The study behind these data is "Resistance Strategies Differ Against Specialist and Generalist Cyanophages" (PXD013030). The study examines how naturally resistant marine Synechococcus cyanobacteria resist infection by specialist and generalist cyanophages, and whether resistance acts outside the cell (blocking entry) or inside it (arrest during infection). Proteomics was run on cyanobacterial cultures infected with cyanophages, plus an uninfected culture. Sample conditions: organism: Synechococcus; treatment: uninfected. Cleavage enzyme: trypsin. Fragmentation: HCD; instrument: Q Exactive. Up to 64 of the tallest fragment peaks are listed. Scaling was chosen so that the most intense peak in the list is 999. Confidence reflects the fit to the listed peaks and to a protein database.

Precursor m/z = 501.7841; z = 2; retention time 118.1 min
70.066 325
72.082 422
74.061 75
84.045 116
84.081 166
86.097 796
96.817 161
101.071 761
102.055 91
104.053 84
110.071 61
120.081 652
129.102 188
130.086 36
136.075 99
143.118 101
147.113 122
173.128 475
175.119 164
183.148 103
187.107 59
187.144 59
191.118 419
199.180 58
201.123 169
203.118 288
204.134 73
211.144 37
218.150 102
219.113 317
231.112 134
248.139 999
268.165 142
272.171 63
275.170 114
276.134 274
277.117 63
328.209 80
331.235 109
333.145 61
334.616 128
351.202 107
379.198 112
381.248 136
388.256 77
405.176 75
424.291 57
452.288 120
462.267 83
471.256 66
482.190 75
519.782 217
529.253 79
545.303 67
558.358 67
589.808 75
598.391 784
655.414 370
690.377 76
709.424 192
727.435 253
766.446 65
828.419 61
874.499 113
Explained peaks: 70.066 [Imm-P] | 84.045 [Imm-E-H2O] | 84.081 [Imm-K-NH3] | 86.097 [Imm-L/I] | 101.071 [a1+] | 102.055 [Imm-E] | 120.081 [Imm-F] | 129.102 [y1-H2O+] | 130.086 [y1-NH3+] | 147.113 [y1+] | 201.123 [y2-NH3+] | 218.150 [y2+] | 248.139 [a2+] | 268.165 [PGL internal] | 276.134 [b2+] | 277.117 [FE internal] | 331.235 [y3+] | 381.248 [PGLL internal] | 405.176 [b3+] | 452.288 [PGLLA internal] | 598.391 [y6+] | 709.424 [y7-H2O+] | 727.435 [y7+] | 874.499 [y8+]
ID: [+57.0215]-AFEPGLLAK (80%)
Precursor neutral mass: 1001.554 Da